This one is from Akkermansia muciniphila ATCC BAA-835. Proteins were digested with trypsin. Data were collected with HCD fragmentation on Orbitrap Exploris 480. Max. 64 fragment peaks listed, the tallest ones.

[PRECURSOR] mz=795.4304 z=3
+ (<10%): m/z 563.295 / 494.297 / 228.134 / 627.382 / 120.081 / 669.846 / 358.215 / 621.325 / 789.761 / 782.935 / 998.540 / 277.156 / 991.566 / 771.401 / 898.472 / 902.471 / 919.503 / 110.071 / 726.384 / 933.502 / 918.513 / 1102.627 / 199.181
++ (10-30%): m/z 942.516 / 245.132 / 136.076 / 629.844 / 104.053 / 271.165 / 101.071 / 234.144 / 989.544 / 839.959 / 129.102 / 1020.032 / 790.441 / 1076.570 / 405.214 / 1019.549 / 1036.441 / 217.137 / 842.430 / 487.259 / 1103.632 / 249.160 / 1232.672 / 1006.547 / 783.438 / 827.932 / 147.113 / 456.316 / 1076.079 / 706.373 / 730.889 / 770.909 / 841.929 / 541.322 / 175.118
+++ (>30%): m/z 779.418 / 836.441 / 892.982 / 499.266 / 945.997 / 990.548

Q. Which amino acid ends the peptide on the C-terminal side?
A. Lysine, symbol K.

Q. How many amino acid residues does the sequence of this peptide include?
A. Peptide length = 20 residues.

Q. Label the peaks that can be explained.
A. b8(2+) = 499.27, b16(2+) = 946.00, imm(M) = 104.05, b4(2+) = 271.17, imm(Q) = 101.07, y2 = 234.14, b14(2+) = 839.96, y1-H2O = 129.10, b13(2+) isotope = 783.44, y1 = 147.11, b18(2+) = 1076.08, y6 = 706.37, b4 = 541.32, b9(2+) = 563.30, y4 = 494.30, imm(F) = 120.08, b11(2+) = 669.85, prec-NH3(3+) = 789.76, b13(2+) = 782.94, b12(2+) = 726.38, y8 = 933.50

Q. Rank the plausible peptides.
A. RRLDIPMDQVNLLNPDFLSK (0.99)